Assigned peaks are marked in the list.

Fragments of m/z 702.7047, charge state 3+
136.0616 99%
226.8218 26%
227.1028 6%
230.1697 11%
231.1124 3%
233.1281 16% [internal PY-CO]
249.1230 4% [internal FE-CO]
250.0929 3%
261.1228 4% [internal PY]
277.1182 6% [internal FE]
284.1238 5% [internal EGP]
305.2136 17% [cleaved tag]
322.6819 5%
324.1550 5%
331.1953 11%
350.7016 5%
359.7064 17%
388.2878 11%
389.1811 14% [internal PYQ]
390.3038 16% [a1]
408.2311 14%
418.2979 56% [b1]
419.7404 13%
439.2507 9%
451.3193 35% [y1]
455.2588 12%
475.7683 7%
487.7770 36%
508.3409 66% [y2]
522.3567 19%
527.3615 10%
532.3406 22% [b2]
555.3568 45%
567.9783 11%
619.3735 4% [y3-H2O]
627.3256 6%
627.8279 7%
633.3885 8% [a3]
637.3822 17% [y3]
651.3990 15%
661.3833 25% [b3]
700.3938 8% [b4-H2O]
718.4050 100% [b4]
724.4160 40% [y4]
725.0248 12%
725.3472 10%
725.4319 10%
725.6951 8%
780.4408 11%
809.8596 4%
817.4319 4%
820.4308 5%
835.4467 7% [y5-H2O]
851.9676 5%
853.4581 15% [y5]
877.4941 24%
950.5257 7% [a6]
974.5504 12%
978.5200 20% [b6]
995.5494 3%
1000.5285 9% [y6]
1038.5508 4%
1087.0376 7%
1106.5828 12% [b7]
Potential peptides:
#1 (+304.21)-INEGPYQFESEGK(+304.21), probability 0.99
Modified residues: a TMTpro tag on the N-terminus and a TMTpro tag on K13 | Chemical formula: C82[13C]14H146N18[15N]4O30 | Monoisotopic mass: 2105.0926 Da | Precursor error: -0.2 ppm | Explained intensity: 50% | Backbone bonds with an ion: 11 of 12 | Neutral mass: 2105.092 Da

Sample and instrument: Proteins were digested with trypsin. Source instrument: Orbitrap Fusion Lumos.